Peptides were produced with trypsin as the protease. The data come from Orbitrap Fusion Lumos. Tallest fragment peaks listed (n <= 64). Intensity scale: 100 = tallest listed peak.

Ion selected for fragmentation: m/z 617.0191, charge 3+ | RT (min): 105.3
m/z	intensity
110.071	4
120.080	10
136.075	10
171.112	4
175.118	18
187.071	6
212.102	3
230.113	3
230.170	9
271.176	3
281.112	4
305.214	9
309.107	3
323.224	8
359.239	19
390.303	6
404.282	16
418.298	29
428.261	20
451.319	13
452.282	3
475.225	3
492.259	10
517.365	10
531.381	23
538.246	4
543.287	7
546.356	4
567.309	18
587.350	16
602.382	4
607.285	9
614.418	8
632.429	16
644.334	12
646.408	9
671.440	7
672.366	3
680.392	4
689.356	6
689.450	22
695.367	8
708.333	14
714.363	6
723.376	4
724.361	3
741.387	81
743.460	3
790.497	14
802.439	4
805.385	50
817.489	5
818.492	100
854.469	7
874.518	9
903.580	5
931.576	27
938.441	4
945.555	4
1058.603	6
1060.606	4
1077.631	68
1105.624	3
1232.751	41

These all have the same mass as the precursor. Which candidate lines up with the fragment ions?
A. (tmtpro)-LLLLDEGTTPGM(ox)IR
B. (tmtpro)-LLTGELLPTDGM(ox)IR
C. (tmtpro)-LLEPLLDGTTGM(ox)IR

Answer: B
The counts of b and y ions that match are 4 for A, 11 for B and 4 for C.

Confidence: very high
Ions assigned:
y1 +R 175.118
y4 +GM(ox)I 492.259
y5 +D 607.285
y6 +T 708.333
y7 +P 805.385
b1 +(tmtpro)-L 418.298
b2 +L 531.381
b3 +T 632.429
b4 +G 689.450
b5 +E 818.492
b6 +L 931.576
y2-NH3 271.176
y4-CH4SO 428.261
y5-CH4SO 543.287
y6-CH4SO 644.334
y7-CH4SO 741.387
y8-CH4SO 854.469
b3-H2O 614.418
b4-H2O 671.440
a1 390.303
a5 790.497
a6 903.580
tag ion 305.214